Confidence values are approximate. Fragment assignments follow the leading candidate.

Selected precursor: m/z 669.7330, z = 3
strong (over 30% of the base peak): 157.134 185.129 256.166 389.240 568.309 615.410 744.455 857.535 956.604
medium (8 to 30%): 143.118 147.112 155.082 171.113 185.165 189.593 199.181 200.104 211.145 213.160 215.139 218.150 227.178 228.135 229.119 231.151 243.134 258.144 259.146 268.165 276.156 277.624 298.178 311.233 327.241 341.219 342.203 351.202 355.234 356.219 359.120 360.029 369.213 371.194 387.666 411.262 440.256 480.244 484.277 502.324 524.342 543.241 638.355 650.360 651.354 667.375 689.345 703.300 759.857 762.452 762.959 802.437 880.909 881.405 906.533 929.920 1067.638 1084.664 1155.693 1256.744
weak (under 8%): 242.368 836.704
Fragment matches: 147.112 y1; 276.156 y2; 389.240 y3; 502.324 y4; 615.410 y5; 744.455 y6; 857.535 y7; 956.604 y8; 1084.664 y9; 1155.693 y10; 1256.744 y11; 762.452 y14++; 185.129 b2; 256.166 b3; 355.234 b4; 484.277 b5; 638.355 b7; 258.144 y2-H2O; 1067.638 y9-NH3; 157.134 a2; 327.241 a4; 143.118 int(AV-CO); 155.082 int(PG); 171.113 int(AV); 185.165 int(VL-CO); 199.181 int(LL-CO); 200.104 int(AQ); 213.160 int(VL); 215.139 int(LT); 227.178 int(LL); 228.135 int(QV); 229.119 int(VE); 243.134 int(LE); 268.165 int(PGL); 341.219 int(QVL); 342.203 int(VLE); 356.219 int(LEL); 369.213 int(PGLT); 568.309 int(PGLTAQ); 762.959 y14++ iso1
Candidate: ALAVEPGLTAQVLELLLEK - high, 99%
Chemical formula: C92H159N21O28 | Calculated monoisotopic mass: 2006.1663 Da | Matched intensity: 72% | Backbone bonds with an ion: 16 of 18 | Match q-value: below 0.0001 | Protein: Maestro heat-like repeat-containing protein family member 1 (Mroh1, E0CZ22) | Location: 1150-1168 | Species: Mus musculus | Precursor neutral mass: 2006.177 Da

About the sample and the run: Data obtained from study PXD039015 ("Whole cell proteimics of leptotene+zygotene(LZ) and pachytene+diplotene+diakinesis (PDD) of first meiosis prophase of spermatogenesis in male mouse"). In terms of species, the sample is from Mus musculus. Peptides were produced with trypsin as the protease. Mass spectrometer: Q Exactive Plus. Fragmentation method: HCD.